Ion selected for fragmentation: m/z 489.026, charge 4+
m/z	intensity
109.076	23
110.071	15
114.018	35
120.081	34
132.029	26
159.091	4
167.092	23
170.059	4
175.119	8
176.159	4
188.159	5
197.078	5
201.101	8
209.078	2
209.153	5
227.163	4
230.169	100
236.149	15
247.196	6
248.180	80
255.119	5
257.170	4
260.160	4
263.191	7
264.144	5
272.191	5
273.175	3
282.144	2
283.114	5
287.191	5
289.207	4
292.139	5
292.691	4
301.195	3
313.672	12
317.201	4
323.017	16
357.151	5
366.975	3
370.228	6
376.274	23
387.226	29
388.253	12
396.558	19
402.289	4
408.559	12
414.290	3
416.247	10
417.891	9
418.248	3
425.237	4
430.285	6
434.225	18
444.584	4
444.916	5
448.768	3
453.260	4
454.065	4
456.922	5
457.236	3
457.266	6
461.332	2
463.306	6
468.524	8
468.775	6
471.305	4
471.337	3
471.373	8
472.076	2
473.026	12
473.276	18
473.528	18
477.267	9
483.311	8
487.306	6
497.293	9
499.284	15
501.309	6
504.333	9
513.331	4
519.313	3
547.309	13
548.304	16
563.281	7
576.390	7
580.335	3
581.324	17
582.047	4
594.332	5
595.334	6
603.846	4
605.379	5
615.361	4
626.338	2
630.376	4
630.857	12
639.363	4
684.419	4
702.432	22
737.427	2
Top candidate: [+229.1629]-WM[+15.9949]LAGRPH[+57.0215]PTQK[+229.1629] (65%)
Fragment matches:
110.071 → imm. H
159.091 → imm. W
230.169 → whole tag
376.274 → y1
388.253 → a1
416.247 → b1
417.891 → b8+++
473.026 → prec-CH4SO++++
473.276 → prec-CH4SO++++ isotope
473.528 → prec-CH4SO++++ 2nd isotope
487.306 → y2-NH3
499.284 → b2-CH4SO
504.333 → y2
563.281 → b2
595.334 → y8-NH3++
603.846 → y8++
605.379 → y3
626.338 → b8++
630.857 → y9-NH3++
639.363 → y9++
684.419 → y4-H2O
702.432 → y4

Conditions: Sample: Mus musculus. Digestion was done with trypsin. The mass spectrometer used was Q Exactive Plus, with HCD as the fragmentation method.